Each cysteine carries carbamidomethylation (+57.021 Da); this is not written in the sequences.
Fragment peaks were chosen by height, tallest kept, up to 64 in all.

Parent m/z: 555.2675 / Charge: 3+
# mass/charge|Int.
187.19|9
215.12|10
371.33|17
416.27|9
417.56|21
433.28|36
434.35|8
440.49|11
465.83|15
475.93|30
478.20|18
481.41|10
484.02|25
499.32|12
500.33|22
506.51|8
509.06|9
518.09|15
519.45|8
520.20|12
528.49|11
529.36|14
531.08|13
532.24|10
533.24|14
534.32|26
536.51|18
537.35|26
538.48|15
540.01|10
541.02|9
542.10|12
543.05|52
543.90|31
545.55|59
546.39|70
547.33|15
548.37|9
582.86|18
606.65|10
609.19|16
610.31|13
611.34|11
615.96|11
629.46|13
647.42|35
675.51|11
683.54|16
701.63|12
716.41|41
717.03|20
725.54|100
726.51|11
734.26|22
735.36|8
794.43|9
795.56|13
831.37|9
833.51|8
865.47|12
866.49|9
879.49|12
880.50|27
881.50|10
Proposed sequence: DVPDHAVVDSEEPVR, very strong, 99%
Mods: none
Calculated monoisotopic mass: 1662.7849 Da
Precursor mass error: -2.6 ppm
Bond coverage: 7 of 14
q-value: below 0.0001
Protein: Protein lap4 (CGI_10025025, K1QIL3)
Residues: 450-464
Organism: Magallana gigas
Neutral mass: 1662.781 Da
Annotation: a2 (187.19) | b2 (215.12) | y3 (371.33) | y7(2+) (416.27) | b8(2+) (417.56) | y8(2+) or b9-18(2+) (465.83) | y4 (500.33) | b5-18 (546.39) | b5-18 isotope (547.33) | b11(2+) (582.86) | y5 (629.46) | b12(2+) (647.42) | y6 (716.41) | y13(2+) (725.54) | b7 (734.26) | b7 isotope (735.36) | y7 (831.37) | b8 (833.51)

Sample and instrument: Sample source (organism): Magallana gigas. Experimental condition: material: gill mitochondria; extract: phosphoprotein-enriched mitochondrial proteins. Digestion: trypsin. Fragment m/z values are accurate only to about 0.5.